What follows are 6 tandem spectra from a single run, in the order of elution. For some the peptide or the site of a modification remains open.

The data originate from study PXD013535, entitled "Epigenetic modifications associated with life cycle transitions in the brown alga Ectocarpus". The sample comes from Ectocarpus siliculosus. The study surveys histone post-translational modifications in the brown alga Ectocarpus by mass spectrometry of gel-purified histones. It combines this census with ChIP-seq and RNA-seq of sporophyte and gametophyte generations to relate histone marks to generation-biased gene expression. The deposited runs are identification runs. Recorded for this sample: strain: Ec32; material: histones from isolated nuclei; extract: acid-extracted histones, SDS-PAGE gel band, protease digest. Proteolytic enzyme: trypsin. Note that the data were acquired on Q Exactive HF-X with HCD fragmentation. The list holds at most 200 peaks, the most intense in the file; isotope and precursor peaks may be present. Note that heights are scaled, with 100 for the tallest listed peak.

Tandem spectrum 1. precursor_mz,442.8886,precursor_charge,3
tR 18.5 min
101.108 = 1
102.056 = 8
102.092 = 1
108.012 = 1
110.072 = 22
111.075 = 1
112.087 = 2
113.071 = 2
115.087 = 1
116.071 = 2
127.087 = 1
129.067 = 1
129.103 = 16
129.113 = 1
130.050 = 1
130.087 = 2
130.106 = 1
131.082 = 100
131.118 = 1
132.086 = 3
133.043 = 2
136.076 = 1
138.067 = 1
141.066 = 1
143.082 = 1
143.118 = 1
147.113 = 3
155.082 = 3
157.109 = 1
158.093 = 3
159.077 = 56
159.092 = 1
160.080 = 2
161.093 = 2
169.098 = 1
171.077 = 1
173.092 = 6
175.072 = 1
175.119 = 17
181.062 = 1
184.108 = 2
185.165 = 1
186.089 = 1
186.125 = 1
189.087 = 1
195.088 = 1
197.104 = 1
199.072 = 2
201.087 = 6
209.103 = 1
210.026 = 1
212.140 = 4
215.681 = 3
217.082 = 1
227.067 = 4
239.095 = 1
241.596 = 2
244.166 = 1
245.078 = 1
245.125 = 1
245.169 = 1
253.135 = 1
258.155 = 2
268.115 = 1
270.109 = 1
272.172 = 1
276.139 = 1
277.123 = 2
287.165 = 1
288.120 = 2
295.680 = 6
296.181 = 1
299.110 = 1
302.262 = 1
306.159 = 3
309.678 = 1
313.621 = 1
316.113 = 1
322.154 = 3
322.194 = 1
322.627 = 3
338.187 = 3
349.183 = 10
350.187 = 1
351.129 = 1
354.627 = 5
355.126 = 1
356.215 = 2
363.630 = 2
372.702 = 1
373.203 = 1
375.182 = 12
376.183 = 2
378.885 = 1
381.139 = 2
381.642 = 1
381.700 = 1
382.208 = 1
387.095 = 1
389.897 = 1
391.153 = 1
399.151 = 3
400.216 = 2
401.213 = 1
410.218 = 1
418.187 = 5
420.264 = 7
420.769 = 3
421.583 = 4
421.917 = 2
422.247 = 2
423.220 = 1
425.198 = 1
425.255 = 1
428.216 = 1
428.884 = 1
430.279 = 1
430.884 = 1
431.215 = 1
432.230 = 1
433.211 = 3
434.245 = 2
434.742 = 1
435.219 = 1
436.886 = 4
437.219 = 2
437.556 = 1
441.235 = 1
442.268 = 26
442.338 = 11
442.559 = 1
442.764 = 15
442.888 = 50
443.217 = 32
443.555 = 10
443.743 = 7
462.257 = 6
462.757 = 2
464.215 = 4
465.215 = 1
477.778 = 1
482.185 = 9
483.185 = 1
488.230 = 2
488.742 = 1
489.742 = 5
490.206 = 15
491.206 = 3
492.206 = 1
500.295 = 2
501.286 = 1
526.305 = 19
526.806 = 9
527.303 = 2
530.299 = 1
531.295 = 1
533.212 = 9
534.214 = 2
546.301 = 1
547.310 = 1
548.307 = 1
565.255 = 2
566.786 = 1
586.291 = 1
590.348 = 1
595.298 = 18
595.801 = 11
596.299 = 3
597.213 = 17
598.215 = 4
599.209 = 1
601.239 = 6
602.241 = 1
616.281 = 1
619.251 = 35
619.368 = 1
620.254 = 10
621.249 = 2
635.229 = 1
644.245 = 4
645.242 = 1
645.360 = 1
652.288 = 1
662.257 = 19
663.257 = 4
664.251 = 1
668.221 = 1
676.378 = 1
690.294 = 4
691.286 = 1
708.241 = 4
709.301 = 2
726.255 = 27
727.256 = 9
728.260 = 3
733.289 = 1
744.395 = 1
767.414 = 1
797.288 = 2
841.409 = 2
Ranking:
- HGRPGIGSTN[+0.9840]SSR (prob. 80%)
Fragment matches: H immonium (110.072), H immonium isotope (111.075), R-17 immonium (112.087), R immonium (129.113), y1-18 (157.109), y1-17 (158.093), y1 (175.119), b2 (195.088), y2-17 (245.125), b5^2+ (253.135), b6^2+ (309.678), b7^2+ (338.187), y3 (349.183), y3 isotope (350.187), b8-18^2+ (372.702), b8-18^2+ isotope (373.203), b8^2+ (381.700), b9-18^2+ (423.220), b4-17 (431.215), b9^2+ (432.230), precursor-18^3+ (436.886), precursor-18^3+ isotope (437.219), precursor-18^3+ 2nd isotope (437.556), precursor^3+ (442.888), y4 (464.215), y4 isotope (465.215), b5-17 (488.230), y10^2+ (488.742), b10^2+ (489.742), y5 (565.255), y11^2+ (566.786), y12-18^2+ (586.291), y12^2+ (595.298), y12^2+ isotope (595.801), y12^2+ 2nd isotope (596.299), y6 (652.288), y7 (709.301), b8-18 (744.395)

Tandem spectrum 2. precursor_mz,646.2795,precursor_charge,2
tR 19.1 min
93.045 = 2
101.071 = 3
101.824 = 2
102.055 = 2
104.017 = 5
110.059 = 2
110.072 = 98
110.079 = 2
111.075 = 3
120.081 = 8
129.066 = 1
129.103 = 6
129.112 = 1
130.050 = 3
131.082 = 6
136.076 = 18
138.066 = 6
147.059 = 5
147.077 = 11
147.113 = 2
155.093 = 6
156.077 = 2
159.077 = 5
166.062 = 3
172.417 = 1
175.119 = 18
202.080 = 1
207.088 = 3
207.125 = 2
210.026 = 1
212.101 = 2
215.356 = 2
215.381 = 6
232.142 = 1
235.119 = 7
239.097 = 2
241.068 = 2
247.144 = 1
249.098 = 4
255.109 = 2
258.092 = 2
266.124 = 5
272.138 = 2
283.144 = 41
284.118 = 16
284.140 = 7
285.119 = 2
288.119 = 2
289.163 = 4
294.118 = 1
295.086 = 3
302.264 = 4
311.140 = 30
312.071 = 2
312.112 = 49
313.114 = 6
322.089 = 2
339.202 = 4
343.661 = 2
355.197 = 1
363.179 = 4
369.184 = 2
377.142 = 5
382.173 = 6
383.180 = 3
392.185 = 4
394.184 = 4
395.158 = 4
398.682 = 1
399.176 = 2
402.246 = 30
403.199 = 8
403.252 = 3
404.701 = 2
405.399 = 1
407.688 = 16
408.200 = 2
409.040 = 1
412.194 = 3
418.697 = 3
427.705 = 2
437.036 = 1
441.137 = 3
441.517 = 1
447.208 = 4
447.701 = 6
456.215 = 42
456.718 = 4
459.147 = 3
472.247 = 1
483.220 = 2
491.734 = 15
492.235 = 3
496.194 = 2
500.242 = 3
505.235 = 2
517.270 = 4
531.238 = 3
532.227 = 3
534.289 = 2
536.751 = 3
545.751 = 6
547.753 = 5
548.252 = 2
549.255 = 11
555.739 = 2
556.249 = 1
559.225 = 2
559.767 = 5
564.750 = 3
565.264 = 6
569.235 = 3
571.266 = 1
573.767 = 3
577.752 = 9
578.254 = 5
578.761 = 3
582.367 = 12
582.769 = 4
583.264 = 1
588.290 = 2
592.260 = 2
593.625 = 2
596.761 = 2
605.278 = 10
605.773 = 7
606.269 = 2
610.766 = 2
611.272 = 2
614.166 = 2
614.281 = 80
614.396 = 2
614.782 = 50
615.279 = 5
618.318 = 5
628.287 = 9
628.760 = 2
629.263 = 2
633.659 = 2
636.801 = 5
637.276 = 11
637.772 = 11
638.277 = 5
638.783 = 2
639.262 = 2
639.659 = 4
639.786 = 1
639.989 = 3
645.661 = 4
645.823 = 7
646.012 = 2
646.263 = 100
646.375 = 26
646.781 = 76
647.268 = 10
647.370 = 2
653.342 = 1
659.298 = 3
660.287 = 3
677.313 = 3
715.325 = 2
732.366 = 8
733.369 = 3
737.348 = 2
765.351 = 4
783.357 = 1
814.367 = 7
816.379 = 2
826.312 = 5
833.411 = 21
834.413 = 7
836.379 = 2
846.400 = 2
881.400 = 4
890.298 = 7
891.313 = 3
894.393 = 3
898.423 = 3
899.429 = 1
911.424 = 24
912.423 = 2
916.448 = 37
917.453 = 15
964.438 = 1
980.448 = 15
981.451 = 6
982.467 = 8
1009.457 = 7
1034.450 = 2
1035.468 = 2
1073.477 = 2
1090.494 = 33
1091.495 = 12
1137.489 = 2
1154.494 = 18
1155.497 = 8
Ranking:
- HC[+71.0371]M[+15.9949]TNTDLNR (prob. 90%)
Molecular formula: C49H82N18O19S2
Fragment matches: H immonium (110.072), H immonium isotope (111.075), y1 (175.119), y2-17 (272.138), a2 (284.118), a2 isotope (285.119), y2 (289.163), b2 (312.112), b2 isotope (313.114), y3 (402.246), y3 isotope (403.252), y7-18^2+ (408.200), b3-18 (441.137), b3 (459.147), b4-64 (496.194), y4-17 (500.242), y4 (517.270), y9-64^2+ (545.751), b9^2+ (559.225), y9-17^2+ (569.235), y9^2+ (577.752), y9^2+ isotope (578.254), y9^2+ 2nd isotope (578.761), precursor-64^2+ (614.281), precursor-64^2+ isotope (614.782), precursor-64^2+ 2nd isotope (615.279), y5 (618.318), precursor-18^2+ (637.276), precursor-18^2+ isotope (637.772), precursor-18^2+ 2nd isotope (638.277), precursor-18^2+ 3rd isotope (638.783), y6 (732.366), y6 isotope (733.369), y7-17 (816.379), b7-64 (826.312), y7 (833.411), y7 isotope (834.413), y8-64 (916.448), y8-64 isotope (917.453), y8 (980.448), y8 isotope (981.451), y9-64 (1090.494), y9-64 isotope (1091.495), y9 (1154.494), y9 isotope (1155.497)

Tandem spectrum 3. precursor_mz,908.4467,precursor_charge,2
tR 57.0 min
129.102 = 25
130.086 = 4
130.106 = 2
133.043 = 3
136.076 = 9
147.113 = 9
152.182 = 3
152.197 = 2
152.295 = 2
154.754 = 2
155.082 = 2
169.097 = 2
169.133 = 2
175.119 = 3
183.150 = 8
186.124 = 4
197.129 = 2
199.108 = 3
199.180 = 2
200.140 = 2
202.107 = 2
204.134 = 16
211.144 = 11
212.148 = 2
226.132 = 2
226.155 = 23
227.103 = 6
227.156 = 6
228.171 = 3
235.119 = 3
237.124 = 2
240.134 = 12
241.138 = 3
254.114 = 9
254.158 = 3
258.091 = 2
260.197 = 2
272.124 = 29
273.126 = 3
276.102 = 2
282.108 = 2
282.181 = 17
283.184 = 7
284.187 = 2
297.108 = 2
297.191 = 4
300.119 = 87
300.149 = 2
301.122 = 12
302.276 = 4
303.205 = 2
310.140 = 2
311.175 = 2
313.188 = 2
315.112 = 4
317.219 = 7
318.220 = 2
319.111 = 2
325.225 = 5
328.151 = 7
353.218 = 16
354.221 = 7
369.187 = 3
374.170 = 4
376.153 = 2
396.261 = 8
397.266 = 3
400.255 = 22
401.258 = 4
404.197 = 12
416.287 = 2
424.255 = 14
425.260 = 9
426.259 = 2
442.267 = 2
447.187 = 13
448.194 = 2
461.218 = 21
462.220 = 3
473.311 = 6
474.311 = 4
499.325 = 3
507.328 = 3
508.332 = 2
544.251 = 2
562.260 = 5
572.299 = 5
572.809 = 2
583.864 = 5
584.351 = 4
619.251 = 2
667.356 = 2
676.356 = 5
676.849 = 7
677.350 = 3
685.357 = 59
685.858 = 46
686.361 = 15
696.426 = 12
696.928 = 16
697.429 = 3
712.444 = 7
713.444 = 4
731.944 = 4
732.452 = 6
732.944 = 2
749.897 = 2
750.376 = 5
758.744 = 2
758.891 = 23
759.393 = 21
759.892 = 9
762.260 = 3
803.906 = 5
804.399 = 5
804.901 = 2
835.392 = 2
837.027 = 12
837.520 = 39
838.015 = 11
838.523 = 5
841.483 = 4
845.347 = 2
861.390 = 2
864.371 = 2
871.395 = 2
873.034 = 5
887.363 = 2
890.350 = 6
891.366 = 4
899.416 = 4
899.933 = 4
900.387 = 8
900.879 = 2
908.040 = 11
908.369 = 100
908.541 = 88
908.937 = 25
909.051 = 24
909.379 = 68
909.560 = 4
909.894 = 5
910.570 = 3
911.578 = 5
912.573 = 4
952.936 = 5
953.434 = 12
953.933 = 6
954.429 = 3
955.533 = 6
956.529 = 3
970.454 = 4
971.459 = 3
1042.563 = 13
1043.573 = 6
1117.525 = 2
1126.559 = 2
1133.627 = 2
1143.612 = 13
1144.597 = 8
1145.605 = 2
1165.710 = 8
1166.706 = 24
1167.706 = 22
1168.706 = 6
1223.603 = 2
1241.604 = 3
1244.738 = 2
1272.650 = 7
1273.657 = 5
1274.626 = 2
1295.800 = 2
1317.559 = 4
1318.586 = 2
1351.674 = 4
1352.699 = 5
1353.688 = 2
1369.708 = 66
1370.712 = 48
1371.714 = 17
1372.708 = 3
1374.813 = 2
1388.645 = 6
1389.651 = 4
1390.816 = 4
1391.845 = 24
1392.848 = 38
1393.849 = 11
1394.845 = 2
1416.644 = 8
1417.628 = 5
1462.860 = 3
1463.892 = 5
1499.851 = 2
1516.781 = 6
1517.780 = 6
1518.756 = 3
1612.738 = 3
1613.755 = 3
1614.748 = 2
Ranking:
- [+27.9949]-DGVFPETSNEGRVPVGK (prob. 80%)
Fragment matches: y1-18 (129.102), y1-17 (130.086), y1-18 isotope (130.106), y1 (147.113), int VP-28 (169.133), y2-18 (186.124), int VP (197.129), int PE-28 (199.108), y2 (204.134), int PE (227.103), a3 (272.124), a3 isotope (273.126), b3-18 (282.108), b3 (300.119), b3 isotope (301.122), y3 (303.205), int PET-18 (310.140), int PET (328.151), int VPVG (353.218), int VPVG isotope (354.221), int FPE (374.170), y4 (400.255), y4 isotope (401.258), b4 (447.187), b4 isotope (448.194), y5 (499.325), y13-18^2+ (676.356), y13-17^2+ (676.849), y13-17^2+ isotope (677.350), y13^2+ (685.357), y13^2+ isotope (685.858), y13^2+ 2nd isotope (686.361), y7 (712.444), y7 isotope (713.444), y14-17^2+ (750.376), y14^2+ (758.891), y14^2+ isotope (759.393), y14^2+ 2nd isotope (759.892), b16^2+ (835.392), y8 (841.483), precursor-17^2+ (899.933), y9 (955.533), y9 isotope (956.529), y10 (1042.563), y10 isotope (1043.573), y11 (1143.612), y12 (1272.650), y12 isotope (1273.657), b12 (1317.559), y13 (1369.708), y13 isotope (1370.712), y13 2nd isotope (1371.714), y13 3rd isotope (1372.708), a13 (1388.645), a13 isotope (1389.651), b13 (1416.644), y14 (1516.781), y14 isotope (1517.780)

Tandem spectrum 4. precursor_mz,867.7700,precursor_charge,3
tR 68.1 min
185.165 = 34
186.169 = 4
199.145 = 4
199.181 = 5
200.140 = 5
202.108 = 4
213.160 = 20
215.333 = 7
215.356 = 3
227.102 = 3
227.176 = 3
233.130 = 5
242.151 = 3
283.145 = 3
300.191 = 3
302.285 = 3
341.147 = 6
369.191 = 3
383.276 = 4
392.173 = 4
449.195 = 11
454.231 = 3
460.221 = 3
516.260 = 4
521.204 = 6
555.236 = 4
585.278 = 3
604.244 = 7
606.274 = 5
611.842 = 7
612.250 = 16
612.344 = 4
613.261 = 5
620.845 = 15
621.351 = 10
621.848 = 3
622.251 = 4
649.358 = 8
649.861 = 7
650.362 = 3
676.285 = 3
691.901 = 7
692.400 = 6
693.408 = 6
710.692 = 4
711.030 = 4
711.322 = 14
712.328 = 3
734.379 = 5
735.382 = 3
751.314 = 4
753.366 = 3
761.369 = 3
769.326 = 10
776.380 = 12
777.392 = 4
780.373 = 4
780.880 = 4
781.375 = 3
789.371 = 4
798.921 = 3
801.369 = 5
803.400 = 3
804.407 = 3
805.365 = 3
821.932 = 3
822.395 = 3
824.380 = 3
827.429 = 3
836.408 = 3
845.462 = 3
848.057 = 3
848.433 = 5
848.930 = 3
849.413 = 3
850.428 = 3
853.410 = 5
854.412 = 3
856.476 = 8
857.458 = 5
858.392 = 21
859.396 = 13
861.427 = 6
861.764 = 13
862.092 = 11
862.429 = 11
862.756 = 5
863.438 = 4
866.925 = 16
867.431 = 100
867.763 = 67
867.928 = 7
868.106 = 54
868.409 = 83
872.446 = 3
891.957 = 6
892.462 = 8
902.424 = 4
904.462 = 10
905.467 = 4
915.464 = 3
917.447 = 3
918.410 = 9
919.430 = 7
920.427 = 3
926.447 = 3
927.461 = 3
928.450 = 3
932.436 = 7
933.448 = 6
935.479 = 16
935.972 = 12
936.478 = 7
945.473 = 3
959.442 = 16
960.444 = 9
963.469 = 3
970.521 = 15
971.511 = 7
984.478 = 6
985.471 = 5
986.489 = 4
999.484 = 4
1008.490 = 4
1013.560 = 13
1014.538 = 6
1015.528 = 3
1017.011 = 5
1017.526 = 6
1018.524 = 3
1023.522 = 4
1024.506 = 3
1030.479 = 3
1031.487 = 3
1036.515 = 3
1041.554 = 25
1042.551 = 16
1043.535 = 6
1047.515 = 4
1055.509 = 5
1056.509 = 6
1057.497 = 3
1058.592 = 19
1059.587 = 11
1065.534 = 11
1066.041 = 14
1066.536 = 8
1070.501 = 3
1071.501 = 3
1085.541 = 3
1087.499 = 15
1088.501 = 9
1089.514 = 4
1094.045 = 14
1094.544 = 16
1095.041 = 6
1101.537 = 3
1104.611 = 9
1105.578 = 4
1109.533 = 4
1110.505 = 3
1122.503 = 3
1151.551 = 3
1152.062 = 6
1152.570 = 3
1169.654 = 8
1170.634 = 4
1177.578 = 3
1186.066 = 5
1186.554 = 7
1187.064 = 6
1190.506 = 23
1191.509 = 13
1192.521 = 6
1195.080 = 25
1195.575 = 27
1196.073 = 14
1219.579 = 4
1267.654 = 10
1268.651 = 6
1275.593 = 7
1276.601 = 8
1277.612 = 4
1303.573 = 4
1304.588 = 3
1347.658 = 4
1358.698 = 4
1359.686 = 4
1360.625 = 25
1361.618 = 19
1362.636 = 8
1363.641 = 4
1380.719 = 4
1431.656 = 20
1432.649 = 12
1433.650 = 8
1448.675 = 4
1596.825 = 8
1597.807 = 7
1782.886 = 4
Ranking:
- IVSN[+0.9840]GPYSSVSEIYSIKGLSNEEK (prob. 90%)
Molecular formula: C114H181N27O42
Fragment matches: a2 (185.165), a2 isotope (186.169), b2 (213.160), b3 (300.191), b5-18 (454.231), y5 (606.274), y7 (776.380), y14^2+ (798.921), b8-18 (801.369), y15^2+ (848.433), y15^2+ isotope (848.930), precursor-18^3+ (861.764), precursor-18^3+ isotope (862.092), precursor-18^3+ 2nd isotope (862.429), precursor-18^3+ 3rd isotope (862.756), y16^2+ (891.957), y16^2+ isotope (892.462), y8 (904.462), y8 isotope (905.467), y17^2+ (935.479), y18-17^2+ (1008.490), y18^2+ (1017.011), y19-18^2+ (1056.509), y19^2+ (1065.534), y19^2+ isotope (1066.041), y19^2+ 2nd isotope (1066.536), y20-17^2+ (1085.541), y20^2+ (1094.045), y20^2+ isotope (1094.544), y20^2+ 2nd isotope (1095.041), y10 (1104.611), y21^2+ (1151.551), y21^2+ isotope (1152.062), y21^2+ 2nd isotope (1152.570), y22-18^2+ (1186.066), y22^2+ (1195.080), y22^2+ isotope (1195.575), y22^2+ 2nd isotope (1196.073), b23-17^2+ (1219.579), y11 (1267.654), y11 isotope (1268.651), y12 (1380.719), y14 (1596.825), y16 (1782.886)

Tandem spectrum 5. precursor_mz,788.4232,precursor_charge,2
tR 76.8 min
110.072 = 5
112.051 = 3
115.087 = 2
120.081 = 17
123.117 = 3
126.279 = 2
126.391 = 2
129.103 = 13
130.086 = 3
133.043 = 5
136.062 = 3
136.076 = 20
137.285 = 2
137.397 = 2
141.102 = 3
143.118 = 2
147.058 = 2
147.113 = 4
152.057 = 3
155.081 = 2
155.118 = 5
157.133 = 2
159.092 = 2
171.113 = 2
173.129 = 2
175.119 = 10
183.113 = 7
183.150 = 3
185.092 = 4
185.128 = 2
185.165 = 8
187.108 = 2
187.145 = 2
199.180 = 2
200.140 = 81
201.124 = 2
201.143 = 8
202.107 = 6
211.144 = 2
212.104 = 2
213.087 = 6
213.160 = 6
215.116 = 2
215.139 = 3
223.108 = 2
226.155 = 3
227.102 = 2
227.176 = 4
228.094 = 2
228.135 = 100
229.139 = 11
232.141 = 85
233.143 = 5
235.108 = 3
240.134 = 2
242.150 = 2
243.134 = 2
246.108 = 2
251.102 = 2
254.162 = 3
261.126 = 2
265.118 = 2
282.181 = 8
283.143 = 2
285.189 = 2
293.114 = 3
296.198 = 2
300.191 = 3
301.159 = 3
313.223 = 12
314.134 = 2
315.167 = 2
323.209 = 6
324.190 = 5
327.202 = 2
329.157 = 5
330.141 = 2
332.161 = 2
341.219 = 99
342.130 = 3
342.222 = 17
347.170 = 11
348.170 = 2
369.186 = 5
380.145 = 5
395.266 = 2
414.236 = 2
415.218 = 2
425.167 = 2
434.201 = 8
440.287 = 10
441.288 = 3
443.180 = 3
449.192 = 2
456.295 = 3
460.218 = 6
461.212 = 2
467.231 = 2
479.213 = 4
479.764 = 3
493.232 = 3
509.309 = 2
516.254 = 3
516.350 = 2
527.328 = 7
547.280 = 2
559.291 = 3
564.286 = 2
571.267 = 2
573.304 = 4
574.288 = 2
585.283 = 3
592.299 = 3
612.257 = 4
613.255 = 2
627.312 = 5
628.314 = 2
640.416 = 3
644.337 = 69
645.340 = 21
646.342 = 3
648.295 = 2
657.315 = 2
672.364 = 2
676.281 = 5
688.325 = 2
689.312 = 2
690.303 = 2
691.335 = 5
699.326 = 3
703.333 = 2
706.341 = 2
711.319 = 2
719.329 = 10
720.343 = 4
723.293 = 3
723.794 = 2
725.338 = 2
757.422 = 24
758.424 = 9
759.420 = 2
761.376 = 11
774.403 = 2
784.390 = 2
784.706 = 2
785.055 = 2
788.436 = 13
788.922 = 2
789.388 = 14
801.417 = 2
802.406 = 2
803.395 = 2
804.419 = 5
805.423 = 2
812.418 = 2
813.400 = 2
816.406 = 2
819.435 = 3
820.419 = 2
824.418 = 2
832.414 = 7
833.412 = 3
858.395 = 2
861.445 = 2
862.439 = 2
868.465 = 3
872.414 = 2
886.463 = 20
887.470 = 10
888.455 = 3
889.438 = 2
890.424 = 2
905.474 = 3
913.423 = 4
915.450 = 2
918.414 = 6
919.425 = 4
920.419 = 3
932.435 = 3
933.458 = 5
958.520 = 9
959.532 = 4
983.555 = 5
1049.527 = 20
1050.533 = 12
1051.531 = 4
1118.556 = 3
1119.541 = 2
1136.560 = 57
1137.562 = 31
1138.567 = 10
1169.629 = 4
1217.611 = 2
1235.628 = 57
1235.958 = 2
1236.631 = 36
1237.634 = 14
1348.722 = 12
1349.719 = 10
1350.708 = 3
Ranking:
- NLIVSYEIPISN[+0.9840]GR (prob. 99%)
Molecular formula: C70H114N18O23
Fragment matches: Y immonium (136.076), int IS-28 (173.129), y1 (175.119), int IS-18 (183.113), int IP-28 (183.150), int IV-28 (185.165), int VS (187.108), int LI-28 (199.180), a2 (200.140), int IS (201.124), a2 isotope (201.143), int IP (211.144), int IV (213.160), y2-17 (215.116), int EI-28 (215.139), int SY-28 (223.108), int LI (227.176), b2 (228.135), b2 isotope (229.139), y2 (232.141), y2 isotope (233.143), int EI (243.134), int SY (251.102), int YE-28 (265.118), int IVS-18 (282.181), int YE (293.114), int IVS (300.191), a3 (313.223), b3-18 (323.209), b3-17 (324.190), y3-18 (329.157), y3-17 (330.141), b3 (341.219), b3 isotope (342.222), y3 (347.170), y3 isotope (348.170), int SYE (380.145), y4 (434.201), b4 (440.287), b4 isotope (441.288), int VSYE (479.213), int SYEI (493.232), b5-18 (509.309), y5 (547.280), y6-17 (627.312), y6-17 isotope (628.314), y6 (644.337), y6 isotope (645.340), y6 2nd isotope (646.342), y7 (757.422), y7 isotope (758.424), y7 2nd isotope (759.420), b7-18 (801.417), b7-17 (802.406), y8 (886.463), y8 isotope (887.470), y9 (1049.527), y9 isotope (1050.533), y9 2nd isotope (1051.531), y10-18 (1118.556), y10-17 (1119.541), y10 (1136.560), y10 isotope (1137.562), y10 2nd isotope (1138.567), y11-18 (1217.611), y11 (1235.628), y11 isotope (1236.631), y11 2nd isotope (1237.634), y12 (1348.722), y12 isotope (1349.719)

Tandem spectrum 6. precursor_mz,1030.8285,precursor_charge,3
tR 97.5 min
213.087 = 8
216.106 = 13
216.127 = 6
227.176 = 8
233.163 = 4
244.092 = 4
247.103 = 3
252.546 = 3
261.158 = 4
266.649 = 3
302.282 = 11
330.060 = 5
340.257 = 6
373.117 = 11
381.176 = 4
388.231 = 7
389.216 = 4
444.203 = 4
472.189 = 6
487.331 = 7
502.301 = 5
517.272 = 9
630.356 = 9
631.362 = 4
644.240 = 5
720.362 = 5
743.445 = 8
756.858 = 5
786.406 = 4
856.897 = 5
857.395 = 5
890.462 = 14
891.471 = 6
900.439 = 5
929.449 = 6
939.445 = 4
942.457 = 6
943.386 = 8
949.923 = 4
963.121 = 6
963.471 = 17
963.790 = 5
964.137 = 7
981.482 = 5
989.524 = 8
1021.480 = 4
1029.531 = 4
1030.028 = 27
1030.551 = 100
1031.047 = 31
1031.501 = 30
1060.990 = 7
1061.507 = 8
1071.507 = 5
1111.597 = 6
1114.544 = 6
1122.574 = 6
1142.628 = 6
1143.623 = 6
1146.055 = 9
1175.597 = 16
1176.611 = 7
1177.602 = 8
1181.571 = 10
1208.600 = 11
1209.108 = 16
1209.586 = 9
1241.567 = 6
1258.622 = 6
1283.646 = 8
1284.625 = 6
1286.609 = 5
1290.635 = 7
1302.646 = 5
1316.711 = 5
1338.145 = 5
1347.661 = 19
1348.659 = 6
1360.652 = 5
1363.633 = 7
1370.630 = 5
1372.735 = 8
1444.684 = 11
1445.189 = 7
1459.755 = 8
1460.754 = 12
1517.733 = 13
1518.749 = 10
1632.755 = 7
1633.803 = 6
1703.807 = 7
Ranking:
- MAPDC[+57.0215]VGDEVAKIADGLGDGEVM[+15.9949]LLENVR selected as M+1 (prob. 99%)
Molecular formula: C128H213N35O47S3
Fragment matches: int ADG (244.092), int PDC[+57.0215] (373.117), y3 (388.231), y4 (517.272), y5 (630.356), y5 isotope (631.362), y6 (743.445), y7 (890.462), y7 isotope (891.471), y17-17^2+ (900.439), y8 (989.524), y21^2+ (1122.574), y10 (1175.597), y10 isotope (1176.611), y23^2+ (1208.600), y23^2+ isotope (1209.108), y11 (1290.635), y25^2+ (1338.145), y12 (1347.661), y12 isotope (1348.659), y13 (1460.754), y14 (1517.733), y14 isotope (1518.749), y15 (1632.755), y16 (1703.807)